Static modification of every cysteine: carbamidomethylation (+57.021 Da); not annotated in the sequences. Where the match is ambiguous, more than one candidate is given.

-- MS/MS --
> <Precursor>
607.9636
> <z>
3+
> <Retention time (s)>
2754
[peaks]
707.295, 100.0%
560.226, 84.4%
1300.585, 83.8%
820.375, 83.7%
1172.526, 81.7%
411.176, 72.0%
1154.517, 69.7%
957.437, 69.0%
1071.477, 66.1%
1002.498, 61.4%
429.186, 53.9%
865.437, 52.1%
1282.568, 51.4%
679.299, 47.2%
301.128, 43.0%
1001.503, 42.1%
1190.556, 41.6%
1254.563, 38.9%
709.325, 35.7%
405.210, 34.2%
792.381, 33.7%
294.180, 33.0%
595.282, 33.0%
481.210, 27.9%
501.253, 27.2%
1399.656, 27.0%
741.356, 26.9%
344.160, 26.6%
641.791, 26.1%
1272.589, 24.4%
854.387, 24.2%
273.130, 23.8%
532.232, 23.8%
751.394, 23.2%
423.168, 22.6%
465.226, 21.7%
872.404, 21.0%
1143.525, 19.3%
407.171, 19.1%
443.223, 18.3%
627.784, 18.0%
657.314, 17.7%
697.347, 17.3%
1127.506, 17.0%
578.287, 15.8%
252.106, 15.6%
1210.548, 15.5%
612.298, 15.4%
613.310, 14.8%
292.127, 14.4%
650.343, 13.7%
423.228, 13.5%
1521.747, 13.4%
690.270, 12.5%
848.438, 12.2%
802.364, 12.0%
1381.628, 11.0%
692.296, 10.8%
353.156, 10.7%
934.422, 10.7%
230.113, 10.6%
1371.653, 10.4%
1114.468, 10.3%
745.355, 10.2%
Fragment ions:
ion	m/z
int. TQ	230.113
int. HN	252.106
int. YQ	292.127
y2	294.180
b2	301.128
int. HNT	353.156
y3-H2O	405.210
int. QMF	407.171
b3-H2O	411.176
int. YQM	423.168
b3	429.186
int. NTQV	443.223
int. HNTQ	481.210
a4	532.232
b4	560.226
b10-H2O++	641.791
y5	650.343
a5	679.299
b5-NH3	690.270
y11++	697.347
b5	707.295
y6	751.394
a6	792.381
b6-H2O	802.364
b6	820.375
y7	865.437
b7	957.437
y8	1002.498
b8	1071.477
b9-H2O	1154.517
b9	1172.526
a10	1272.589
b10-H2O	1282.568
b10	1300.585
a11	1371.653
b11	1399.656
y12	1521.747
Candidates, best first:
1) HYQMFIHNTQVEFK, high
Modifications: none
Molecular formula: C84H120N22O22S
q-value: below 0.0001

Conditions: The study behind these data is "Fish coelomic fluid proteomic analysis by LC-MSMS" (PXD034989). The protease used was trypsin. The mass spectrometer used for acquisition was timsTOF Pro.